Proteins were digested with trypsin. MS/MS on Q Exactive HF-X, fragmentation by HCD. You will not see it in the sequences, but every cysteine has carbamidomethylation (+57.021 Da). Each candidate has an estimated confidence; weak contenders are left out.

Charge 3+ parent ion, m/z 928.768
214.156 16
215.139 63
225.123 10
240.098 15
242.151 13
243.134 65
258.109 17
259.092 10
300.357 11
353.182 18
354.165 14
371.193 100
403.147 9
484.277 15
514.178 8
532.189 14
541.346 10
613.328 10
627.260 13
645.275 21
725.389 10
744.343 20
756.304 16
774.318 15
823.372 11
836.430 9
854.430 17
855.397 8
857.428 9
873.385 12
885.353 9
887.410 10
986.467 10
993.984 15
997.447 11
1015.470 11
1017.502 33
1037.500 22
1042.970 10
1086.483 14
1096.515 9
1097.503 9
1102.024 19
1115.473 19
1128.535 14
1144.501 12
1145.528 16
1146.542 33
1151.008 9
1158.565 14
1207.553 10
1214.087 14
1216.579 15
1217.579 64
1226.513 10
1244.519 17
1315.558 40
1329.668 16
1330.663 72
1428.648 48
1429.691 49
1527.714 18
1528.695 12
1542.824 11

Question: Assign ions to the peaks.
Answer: 214.156 int QL-28, 215.139 a2, 225.123 b2-18, 240.098 int EQ-18, 242.151 int QL, 243.134 b2, 258.109 int EQ, 259.092 int EE, 353.182 b3-18, 354.165 b3-17, 371.193 b3, 403.147 int ESGE, 484.277 b4, 541.346 y4, 613.328 b5, 725.389 y6-98, 823.372 y6, 836.430 y14-98^2, 854.430 y7-98, 993.984 y17-98^2, 997.447 b9-18, 1015.470 b9, 1017.502 y8-98, 1037.500 y18-98^2, 1042.970 y17^2, 1086.483 y18^2, 1102.024 y19-98^2, 1115.473 y8, 1144.501 b10, 1146.542 y9-98, 1151.008 y19^2, 1158.565 y20-98^2, 1207.553 y20^2, 1217.579 y10-98, 1226.513 y9-18, 1244.519 y9, 1315.558 y10, 1330.663 y11-98, 1428.648 y11, 1527.714 y12, 1542.824 y13-98

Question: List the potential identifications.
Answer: LEQLESGEEELVLAEYES(ph)DEEK(+4)K(+4) [almost certain, 99%]

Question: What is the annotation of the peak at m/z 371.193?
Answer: m/z 371.193 is due to b3, that is, the first 3 residues (LEQ), charge 1+.

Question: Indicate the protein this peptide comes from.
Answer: ATP-dependent DNA helicase DDX11 (DDX11, Q96FC9), residues 187 to 209; it is shared, with other genes numbering 1.

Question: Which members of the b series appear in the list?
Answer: b2, b3, b4, b5, b9 and b10.

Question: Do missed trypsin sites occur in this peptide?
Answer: Zero missed sites.